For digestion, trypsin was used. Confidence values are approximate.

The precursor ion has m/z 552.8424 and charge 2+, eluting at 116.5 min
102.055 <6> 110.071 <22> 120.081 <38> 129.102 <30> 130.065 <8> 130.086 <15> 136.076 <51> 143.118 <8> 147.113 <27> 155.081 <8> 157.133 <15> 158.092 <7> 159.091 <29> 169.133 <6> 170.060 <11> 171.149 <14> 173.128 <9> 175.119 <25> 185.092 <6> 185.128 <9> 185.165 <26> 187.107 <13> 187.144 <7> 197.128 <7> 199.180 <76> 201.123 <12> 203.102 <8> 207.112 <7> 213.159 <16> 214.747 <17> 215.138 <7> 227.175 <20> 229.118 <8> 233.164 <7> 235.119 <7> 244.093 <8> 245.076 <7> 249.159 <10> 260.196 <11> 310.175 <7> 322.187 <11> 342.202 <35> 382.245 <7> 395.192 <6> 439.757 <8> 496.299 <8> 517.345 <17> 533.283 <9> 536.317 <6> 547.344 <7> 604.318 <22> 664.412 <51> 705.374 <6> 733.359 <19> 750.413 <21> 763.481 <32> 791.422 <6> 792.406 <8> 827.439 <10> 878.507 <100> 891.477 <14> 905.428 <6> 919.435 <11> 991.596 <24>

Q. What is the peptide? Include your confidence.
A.
#1 ILDVFTLRK (almost certain, 98%)

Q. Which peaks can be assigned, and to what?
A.
120.081  imm(F)
129.102  y1-H2O
130.086  y1-NH3
147.113  y1
187.144  internal TL-CO
197.128  internal TL-H2O
199.180  a2
201.123  internal LD-CO
215.138  internal TL
227.175  b2
229.118  internal LD
342.202  b3
382.245  y6++
439.757  y7++
496.299  y8++
517.345  y4
664.412  y5
763.481  y6
878.507  y7
991.596  y8

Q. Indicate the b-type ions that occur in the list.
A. b2 and b3.

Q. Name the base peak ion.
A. m/z 878.507 represents y7, namely the last 7 residues (DVFTLRK), charge 1+.